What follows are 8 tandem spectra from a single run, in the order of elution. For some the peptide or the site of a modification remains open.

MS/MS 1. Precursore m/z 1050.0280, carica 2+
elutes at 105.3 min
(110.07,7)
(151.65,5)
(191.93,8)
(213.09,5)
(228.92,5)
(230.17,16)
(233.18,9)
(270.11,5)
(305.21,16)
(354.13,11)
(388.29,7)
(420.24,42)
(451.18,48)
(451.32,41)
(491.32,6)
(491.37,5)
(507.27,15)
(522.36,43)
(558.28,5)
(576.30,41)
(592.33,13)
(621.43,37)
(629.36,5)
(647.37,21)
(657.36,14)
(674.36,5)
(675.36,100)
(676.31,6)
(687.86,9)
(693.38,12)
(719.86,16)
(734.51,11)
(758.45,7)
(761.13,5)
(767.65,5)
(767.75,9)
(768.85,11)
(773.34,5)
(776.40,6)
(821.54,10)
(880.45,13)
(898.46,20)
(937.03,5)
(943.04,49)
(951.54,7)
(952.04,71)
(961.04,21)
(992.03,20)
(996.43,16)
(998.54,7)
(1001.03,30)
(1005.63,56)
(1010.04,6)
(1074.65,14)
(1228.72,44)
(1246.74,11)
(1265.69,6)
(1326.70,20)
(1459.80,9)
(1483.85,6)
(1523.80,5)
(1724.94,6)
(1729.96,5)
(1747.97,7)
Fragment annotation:
y1 +K(+304.21): 451.32
y2 +A: 522.36
y3 +V: 621.43
y4 +I: 734.51
y5 +S: 821.54
y7 +PS: 1005.63
y10 +PGS(+79.97): 1326.70
b1 +(+304.21)-D: 420.24
b2 +S: 507.27
b4 +S(+79.97)V: 773.34
y8-H3PO4: 1074.65
y10-H3PO4: 1228.72
b3-H3PO4: 576.30
b4-H3PO4: 675.36
b7-H3PO4: 996.43
parent-H3PO4++: 1001.03
cleaved tag: 305.21
Candidates, best first:
* (+304.21)-DSS(+79.97)VPGS(+79.97)PSSIVAK(+304.21) (secure, 98%)
Protein match: Dematin (Dmtn, Q9WV69) | Order not fixed by the main ion series: S3-V4, P5-S7, P8-S9

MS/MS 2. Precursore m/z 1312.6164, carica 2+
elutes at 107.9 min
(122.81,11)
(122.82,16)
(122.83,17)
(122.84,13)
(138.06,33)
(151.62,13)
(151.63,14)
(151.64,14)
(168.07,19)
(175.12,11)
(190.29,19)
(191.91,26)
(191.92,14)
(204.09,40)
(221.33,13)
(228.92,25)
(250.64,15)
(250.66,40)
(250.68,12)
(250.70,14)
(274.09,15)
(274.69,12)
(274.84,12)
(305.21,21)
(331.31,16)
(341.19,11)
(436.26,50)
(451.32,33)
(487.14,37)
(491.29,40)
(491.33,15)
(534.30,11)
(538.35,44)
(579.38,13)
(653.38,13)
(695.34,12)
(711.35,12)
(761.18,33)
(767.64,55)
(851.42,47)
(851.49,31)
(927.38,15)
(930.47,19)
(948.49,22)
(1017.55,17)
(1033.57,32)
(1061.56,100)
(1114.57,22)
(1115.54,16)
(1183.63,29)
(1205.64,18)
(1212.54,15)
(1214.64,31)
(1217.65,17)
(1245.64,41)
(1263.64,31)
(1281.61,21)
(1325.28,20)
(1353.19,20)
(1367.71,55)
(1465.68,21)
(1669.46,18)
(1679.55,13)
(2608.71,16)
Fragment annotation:
y1 +K(+304.21): 451.32
y2 +S: 538.35
y3 +D: 653.38
y5 +PT: 851.49
y7 +PS(+79.97): 1115.54
b1 +(+304.21)-M: 436.26
b6: 851.42
b7 +P: 948.49
b8 +I: 1061.56
b10 +PS: 1245.64
y7-H3PO4: 1017.55
y9-H3PO4: 1281.61
y11-H3PO4: 1465.68
b7-H2O: 930.47
a8: 1033.57
a10: 1217.65
parent-H3PO4++: 1263.64
cleaved tag: 305.21
Candidates, best first:
* (+304.21)-MGPSSSPIPSPS(+79.97)PS(+79.97)PTDSK(+304.21) (probable, 90%)
* (+304.21)-MGPSSSPIPSPS(+79.97)PSPT(+79.97)DSK(+304.21) (outside chance, 5%)
Protein match: Protein kinase C gamma type (Prkcg, P63318) | Order not fixed by the main ion series: G2-S6, P9-S10, P11-S12, P13-S14, P15-T16

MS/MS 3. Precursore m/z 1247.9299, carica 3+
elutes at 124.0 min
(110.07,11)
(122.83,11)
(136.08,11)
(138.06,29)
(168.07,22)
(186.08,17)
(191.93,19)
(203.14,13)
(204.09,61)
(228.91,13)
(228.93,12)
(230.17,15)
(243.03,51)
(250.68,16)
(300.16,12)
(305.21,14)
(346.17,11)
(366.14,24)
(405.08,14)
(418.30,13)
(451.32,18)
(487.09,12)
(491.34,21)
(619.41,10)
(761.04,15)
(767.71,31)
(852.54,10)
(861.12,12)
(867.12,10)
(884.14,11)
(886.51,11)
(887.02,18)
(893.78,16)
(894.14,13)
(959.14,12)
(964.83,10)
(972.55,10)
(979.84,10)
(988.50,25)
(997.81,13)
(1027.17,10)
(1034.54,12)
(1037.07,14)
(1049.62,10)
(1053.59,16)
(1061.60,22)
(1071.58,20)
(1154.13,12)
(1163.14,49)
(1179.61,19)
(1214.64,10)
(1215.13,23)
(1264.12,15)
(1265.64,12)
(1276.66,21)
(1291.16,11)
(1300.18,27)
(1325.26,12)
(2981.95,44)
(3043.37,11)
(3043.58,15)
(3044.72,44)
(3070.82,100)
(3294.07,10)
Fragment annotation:
y2 +LA: 203.14
b2 +(+304.21)-K(+304.21)D: 852.54
b7++: 887.02
b9++ +GN: 972.55
b10++ +E: 1037.07
b14++: 1264.12
b11-H3PO4++: 1071.58
b13-H3PO4++: 1179.61
b14-H3PO4++: 1215.13
b15-H3PO4++: 1265.64
immonium Y: 136.08
cleaved tag: 305.21
Candidates, best first:
* (+304.21)-K(+304.21)DK(+304.21)EETEGNES(+79.97)SEATS(+79.97)PVNAIYSLA (uncertain, 45%)
* (+304.21)-K(+304.21)DK(+304.21)EETEGNES(+79.97)SEATSPVNAIYS(+79.97)LA (outside chance, 25%)
* (+304.21)-K(+304.21)DK(+304.21)EETEGNESS(+79.97)EATS(+79.97)PVNAIYSLA (outside chance, 5%)
* something else (outside chance, 25%)

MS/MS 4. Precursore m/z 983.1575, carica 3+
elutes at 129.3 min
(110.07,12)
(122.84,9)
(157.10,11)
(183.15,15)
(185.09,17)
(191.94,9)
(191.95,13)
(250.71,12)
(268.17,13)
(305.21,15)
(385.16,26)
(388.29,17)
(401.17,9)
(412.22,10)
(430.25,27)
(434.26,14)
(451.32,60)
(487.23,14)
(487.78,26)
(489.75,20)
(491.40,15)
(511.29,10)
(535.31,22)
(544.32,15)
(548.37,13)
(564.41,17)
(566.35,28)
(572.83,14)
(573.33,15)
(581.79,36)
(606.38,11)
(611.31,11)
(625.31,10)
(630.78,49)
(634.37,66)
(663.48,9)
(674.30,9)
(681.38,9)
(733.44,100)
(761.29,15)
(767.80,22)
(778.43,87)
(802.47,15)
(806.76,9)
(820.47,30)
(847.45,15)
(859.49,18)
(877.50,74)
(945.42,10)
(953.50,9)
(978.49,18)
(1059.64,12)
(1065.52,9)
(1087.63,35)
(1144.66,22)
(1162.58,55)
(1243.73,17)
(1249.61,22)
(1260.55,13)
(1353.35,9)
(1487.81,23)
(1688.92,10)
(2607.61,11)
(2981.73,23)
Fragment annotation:
y1 +K(+304.21): 451.32
y2 +D: 566.35
y3 +D: 681.38
y4 +P: 778.43
y5 +S(+79.97): 945.42
y8 +PSM: 1260.55
y8++: 630.78
y9++ +S: 674.30
b1 +(+304.21)-E: 434.26
b2 +T: 535.31
b3 +V: 634.37
b4 +V: 733.44
b5 +S: 820.47
b6 +G: 877.50
b8 +PL: 1087.63
b9 +G: 1144.66
b10 +V: 1243.73
b12 +ED: 1487.81
y5-H3PO4: 847.45
y6-H3PO4: 978.49
y6-H3PO4++: 489.75
y7-H3PO4: 1065.52
y8-H3PO4: 1162.58
y8-H3PO4++: 581.79
y9-H3PO4: 1249.61
y9-H3PO4++: 625.31
b5-H2O: 802.47
b6-H2O: 859.49
a3: 606.38
a8: 1059.64
int GV: 157.10
int SP: 185.09
int GPL: 268.17
int GVED: 401.17
int PLGVED: 611.31
cleaved tag: 305.21
Candidates, best first:
* (+304.21)-ETVVSGPLGVEDISPSMS(+79.97)PDDK(+304.21) (secure, 99%)
Order not fixed by the main ion series: P7-L8, E11-D12, P15-M17

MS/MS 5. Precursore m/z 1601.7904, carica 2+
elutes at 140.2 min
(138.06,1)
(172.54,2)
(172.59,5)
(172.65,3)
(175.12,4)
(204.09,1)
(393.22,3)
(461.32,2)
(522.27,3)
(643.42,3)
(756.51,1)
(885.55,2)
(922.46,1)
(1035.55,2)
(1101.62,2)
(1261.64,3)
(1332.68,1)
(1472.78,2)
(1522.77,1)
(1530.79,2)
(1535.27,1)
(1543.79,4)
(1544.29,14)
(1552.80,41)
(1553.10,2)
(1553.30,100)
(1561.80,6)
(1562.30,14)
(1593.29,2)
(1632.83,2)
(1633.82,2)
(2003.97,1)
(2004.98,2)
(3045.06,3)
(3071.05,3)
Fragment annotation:
y1 +R: 175.12
y3 +AF: 393.22
y4 +E: 522.27
y8: 922.46
y9 +L: 1035.55
y11 +PE: 1261.64
y12 +A: 1332.68
y16: 1632.83
y20: 2003.97
b1 +(+304.21)-R: 461.32
b3-H3PO4: 643.42
b4-H3PO4: 756.51
b5-H3PO4: 885.55
b7-H3PO4: 1101.62
b11-H3PO4: 1472.78
parent-H3PO4++: 1552.80
parent-H3PO4++ isotope: 1553.30
y16 isotope: 1633.82
y20 isotope: 2004.98
Candidates, best first:
* (+304.21)-RLS(+79.97)LESEGANEGATAAPELSALEEAFR (probable, 95%)
Protein match: Tubulin polymerization-promoting protein (Tppp, Q7TQD2) | Order not fixed by the main ion series: L2-E7, G8-E11, G12-A15, P17-E18, S20-E23, A25-F26

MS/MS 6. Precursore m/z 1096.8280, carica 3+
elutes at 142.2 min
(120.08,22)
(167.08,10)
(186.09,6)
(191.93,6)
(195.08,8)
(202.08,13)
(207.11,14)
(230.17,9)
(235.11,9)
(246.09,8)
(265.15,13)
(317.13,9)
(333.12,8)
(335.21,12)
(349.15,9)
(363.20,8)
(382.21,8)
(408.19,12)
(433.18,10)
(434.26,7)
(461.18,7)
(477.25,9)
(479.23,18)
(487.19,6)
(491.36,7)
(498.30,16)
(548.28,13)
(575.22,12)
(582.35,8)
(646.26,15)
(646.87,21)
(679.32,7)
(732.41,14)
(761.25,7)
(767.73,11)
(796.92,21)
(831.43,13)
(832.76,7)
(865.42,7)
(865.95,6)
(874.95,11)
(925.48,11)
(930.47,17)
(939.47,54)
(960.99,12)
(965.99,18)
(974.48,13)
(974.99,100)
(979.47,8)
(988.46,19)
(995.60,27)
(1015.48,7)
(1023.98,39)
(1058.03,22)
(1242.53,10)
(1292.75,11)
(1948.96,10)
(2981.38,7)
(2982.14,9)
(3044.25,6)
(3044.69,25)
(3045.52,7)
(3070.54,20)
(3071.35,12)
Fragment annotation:
y2 +FV: 265.15
y11: 1242.53
b1 +(+304.21)-E: 434.26
b3 +K(+304.21)E: 995.60
b3++: 498.30
b5++ +PA: 582.35
b6 +E: 1292.75
b6++: 646.87
b8++ +GN: 732.41
b9++ +E: 796.92
b12++ +S(+79.97)SE: 988.46
b13++ +A: 1023.98
b10-H3PO4++: 831.43
b11-H3PO4++: 874.95
b12-H3PO4++: 939.47
b12-H2O++: 979.47
b13-H3PO4: 1948.96
b13-H3PO4++: 974.99
b13-NH3++: 1015.48
int NA: 186.09
int NS: 202.08
int SF-CO: 207.11
int SF: 235.11
int MN: 246.09
int NAM: 317.13
int MNS: 333.12
int NSF: 349.15
int PVNA: 382.21
int PS(+79.97)PV: 461.18
int PS(+79.97)PVN: 575.22
int PS(+79.97)PVNA: 646.26
immonium F: 120.08
Candidates, best first:
* (+304.21)-EK(+304.21)EPAEGNES(+79.97)SEAPS(+79.97)PVNAMNSFV (uncertain, 55%)
* (+304.21)-EK(+304.21)EPAEGNES(+79.97)SEAPSPVNAMNS(+79.97)FV (outside chance, 30%)
* something else (outside chance, 15%)
Protein match: Neuronal cell adhesion molecule (Nrcam, Q810U4)

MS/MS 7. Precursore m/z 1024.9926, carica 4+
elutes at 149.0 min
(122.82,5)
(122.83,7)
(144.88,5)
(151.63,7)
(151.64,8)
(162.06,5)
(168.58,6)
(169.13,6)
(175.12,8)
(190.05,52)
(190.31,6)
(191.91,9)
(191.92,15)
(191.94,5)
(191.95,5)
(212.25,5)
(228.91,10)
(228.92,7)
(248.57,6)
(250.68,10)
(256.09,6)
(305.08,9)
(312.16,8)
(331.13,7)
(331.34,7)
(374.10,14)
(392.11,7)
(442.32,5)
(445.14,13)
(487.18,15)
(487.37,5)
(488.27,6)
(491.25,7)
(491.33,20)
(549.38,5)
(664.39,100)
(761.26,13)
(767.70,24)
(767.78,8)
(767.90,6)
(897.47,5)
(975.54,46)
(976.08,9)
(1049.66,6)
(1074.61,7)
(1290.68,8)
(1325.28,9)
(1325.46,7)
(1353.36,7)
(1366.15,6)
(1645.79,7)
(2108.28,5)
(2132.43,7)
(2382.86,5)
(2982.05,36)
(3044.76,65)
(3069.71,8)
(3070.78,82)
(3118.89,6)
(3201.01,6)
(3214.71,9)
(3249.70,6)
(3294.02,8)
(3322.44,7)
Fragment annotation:
y1 +R: 175.12
y6: 664.39
y9 +PVD: 975.54
y9++: 488.27
y10 +V: 1074.61
y12 +TD: 1290.68
b1 +(+42.01)-M(+15.99): 190.05
b2 +D: 305.08
b3 +S: 392.11
b3-H2O: 374.10
b4-H2O: 445.14
a1: 162.06
int DVP: 312.16
int SQD: 331.13
Candidates, best first:
* (+42.01)-M(+15.99)DSASQDINLNS(+79.97)PNK(+304.21)GVLSDFMTDVPVDPGVVHR (outside chance, 35%)
* (+42.01)-M(+15.99)DSASQDINLNSPNK(+304.21)GVLS(+79.97)DFMTDVPVDPGVVHR (outside chance, 10%)
* (+42.01)-M(+15.99)DSAS(+79.97)QDINLNSPNK(+304.21)GVLSDFMTDVPVDPGVVHR (outside chance, 5%)
* (+42.01)-M(+15.99)DS(+79.97)ASQDINLNSPNK(+304.21)GVLSDFMTDVPVDPGVVHR (outside chance, 5%)
* something else (uncertain, 45%)

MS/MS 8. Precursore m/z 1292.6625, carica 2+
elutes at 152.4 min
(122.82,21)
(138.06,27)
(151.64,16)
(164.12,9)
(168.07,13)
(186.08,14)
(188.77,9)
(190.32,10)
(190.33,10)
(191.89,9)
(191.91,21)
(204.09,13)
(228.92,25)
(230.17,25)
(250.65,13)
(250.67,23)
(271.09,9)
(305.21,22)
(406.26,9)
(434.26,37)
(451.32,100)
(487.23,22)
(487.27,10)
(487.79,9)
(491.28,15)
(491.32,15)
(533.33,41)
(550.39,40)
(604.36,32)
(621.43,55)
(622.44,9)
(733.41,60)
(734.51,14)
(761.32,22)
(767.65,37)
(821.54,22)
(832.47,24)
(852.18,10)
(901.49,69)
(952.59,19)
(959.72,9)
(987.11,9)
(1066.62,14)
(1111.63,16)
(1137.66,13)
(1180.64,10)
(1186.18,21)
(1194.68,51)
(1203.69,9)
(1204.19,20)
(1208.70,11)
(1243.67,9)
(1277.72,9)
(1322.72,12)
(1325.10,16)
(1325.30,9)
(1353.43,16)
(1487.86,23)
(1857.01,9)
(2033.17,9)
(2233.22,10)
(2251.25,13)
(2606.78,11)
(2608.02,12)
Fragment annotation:
y1 +K(+304.21): 451.32
y2 +V: 550.39
y3 +A: 621.43
y4 +I: 734.51
y5 +S: 821.54
y6 +M: 952.59
y7 +N: 1066.62
y8 +A: 1137.66
y9 +A: 1208.70
b1 +(+304.21)-E: 434.26
b2 +V: 533.33
b3 +A: 604.36
b4 +E: 733.41
b5 +V: 832.47
y10-H3PO4: 1277.72
y12-H3PO4: 1487.86
b6-H3PO4: 901.49
b8-H3PO4: 1111.63
a1: 406.26
parent-H3PO4++: 1243.67
cleaved tag: 305.21
Candidates, best first:
* (+304.21)-EVAEVS(+79.97)PLS(+79.97)AANMSIAVK(+304.21) (secure, 99%)
Protein match: Voltage-dependent P/Q-type calcium channel subunit alpha-1A (Cacna1a, P97445) | Order not fixed by the main ion series: S6-S9

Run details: Sample from Mus musculus. Conditions of this sample: material: whole brain; time: postnatal day 21; extract: phosphopeptide immunoaffinity enrichment. Digestion enzyme: trypsin. Measured on Orbitrap Fusion (HCD).